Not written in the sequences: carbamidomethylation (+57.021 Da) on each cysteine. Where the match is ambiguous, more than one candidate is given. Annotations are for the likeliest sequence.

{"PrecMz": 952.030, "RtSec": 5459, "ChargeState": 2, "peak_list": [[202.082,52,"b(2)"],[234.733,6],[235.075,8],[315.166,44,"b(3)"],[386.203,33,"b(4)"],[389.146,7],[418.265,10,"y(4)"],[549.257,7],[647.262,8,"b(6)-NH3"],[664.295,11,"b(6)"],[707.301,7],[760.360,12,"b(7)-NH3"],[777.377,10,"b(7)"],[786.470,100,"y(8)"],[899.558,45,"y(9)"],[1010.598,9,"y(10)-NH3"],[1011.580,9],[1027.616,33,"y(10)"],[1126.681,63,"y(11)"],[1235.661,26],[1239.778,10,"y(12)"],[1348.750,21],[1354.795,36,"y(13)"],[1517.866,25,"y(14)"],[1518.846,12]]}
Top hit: SNLAYDIVQLPTGLTGIK [secure]
Mods: none; Molecular formula: C86H143N21O27; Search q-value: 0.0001; Precursor neutral mass: 1902.045 Da; Order not fixed by the main ion series: S1-N2, P11-L14, T15-K18

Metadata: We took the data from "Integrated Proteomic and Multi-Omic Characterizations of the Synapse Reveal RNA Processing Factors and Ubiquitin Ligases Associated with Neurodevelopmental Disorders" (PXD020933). Species listed for the study: Homo sapiens and Mus musculus. Conditions of this sample: material: fetal cortex; time: third trimester; extract: postsynaptic density fraction. Peptides were generated by digestion with trypsin. Recorded with HCD fragmentation (instrument: Q Exactive).